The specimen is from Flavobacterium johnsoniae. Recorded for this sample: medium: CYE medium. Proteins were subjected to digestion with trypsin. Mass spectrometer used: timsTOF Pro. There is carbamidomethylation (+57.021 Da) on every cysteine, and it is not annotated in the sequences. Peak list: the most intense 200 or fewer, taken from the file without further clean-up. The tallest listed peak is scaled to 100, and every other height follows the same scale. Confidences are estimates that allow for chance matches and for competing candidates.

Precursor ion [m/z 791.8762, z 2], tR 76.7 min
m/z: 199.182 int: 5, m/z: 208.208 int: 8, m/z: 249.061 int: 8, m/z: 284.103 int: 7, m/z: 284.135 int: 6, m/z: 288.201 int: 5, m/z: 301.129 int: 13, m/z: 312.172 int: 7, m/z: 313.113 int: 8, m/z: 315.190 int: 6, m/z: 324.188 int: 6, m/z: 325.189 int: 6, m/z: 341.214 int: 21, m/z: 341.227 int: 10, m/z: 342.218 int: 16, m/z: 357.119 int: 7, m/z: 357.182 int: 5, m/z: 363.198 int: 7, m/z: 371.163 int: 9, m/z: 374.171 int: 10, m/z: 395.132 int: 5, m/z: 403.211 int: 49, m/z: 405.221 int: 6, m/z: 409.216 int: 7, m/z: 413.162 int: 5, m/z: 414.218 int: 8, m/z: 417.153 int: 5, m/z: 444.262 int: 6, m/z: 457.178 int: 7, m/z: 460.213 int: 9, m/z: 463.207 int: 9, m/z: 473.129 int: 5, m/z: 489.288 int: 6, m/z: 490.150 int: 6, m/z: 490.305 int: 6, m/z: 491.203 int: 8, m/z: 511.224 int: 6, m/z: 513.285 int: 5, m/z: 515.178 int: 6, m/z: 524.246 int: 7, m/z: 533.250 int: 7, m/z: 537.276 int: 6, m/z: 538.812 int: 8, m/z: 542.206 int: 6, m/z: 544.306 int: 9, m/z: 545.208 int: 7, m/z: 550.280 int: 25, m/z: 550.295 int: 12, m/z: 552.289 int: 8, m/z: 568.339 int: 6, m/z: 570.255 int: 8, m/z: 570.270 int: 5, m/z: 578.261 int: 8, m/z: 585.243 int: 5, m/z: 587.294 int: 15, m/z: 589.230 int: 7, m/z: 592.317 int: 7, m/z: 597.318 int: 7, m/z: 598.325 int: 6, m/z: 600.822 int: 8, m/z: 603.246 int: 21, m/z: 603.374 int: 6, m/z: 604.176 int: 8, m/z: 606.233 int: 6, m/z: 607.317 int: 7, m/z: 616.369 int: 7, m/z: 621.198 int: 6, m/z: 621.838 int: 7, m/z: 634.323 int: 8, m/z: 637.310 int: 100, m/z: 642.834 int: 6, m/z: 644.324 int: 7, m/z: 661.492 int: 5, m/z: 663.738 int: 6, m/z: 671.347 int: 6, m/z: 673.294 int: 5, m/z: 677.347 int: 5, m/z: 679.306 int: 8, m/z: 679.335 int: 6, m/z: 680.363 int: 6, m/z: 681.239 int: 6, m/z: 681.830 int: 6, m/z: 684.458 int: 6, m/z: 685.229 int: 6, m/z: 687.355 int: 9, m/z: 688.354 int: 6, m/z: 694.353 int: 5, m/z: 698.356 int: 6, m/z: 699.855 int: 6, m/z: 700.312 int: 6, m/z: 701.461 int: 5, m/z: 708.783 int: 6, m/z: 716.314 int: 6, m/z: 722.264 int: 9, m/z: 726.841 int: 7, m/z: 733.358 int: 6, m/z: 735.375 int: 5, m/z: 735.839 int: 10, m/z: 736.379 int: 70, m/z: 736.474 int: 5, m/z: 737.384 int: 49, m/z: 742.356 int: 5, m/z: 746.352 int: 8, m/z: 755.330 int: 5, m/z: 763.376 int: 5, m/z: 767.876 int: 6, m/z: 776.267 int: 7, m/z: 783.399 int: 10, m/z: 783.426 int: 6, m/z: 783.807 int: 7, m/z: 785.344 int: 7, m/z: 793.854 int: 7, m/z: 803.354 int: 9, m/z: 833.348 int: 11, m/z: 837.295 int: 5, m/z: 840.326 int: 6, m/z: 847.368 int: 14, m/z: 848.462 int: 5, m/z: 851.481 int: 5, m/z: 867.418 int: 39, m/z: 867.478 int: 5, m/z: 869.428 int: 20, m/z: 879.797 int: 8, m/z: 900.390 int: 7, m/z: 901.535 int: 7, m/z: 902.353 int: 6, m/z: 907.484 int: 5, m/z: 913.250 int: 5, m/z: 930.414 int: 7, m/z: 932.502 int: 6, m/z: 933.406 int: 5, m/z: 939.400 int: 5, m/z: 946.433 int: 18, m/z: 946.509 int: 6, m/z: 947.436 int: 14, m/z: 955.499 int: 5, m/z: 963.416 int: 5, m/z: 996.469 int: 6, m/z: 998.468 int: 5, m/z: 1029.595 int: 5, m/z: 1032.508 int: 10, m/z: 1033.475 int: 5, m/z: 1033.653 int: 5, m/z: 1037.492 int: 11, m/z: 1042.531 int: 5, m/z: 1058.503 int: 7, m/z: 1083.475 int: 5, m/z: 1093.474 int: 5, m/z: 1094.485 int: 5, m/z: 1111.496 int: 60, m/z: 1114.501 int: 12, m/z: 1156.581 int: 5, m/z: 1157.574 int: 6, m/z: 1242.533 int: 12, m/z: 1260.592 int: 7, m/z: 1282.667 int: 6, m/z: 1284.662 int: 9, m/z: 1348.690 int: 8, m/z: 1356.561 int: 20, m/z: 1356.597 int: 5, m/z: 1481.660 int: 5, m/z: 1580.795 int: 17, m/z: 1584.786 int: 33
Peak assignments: 199.182 = a(2); 324.188 = b(3)-NH3; 341.214 = b(3); 403.211 = y(3); 533.250 = y(4)-NH3; 550.280 = y(4); 570.255 = b(5)-NH3; 637.310 = y(5); 736.379 = y(6); 737.384 = y(6) iso1; 847.368 = b(7); 867.418 = y(7); 946.433 = b(8); 947.436 = b(8) iso1; 996.469 = y(8); 1033.475 = b(9); 1093.474 = y(9)-H2O; 1094.485 = y(9)-H2O iso1; 1111.496 = y(9); 1242.533 = y(10); 1356.561 = y(11)
Peptide call: ILNMDEMVSFPMR [0.99]
PTMs: none
Formula: C68H111N17O20S3
Intensity explained: 34%
Backbone bonds with an ion: 9 of 12
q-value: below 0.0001
Measured neutral mass: 1581.738 Da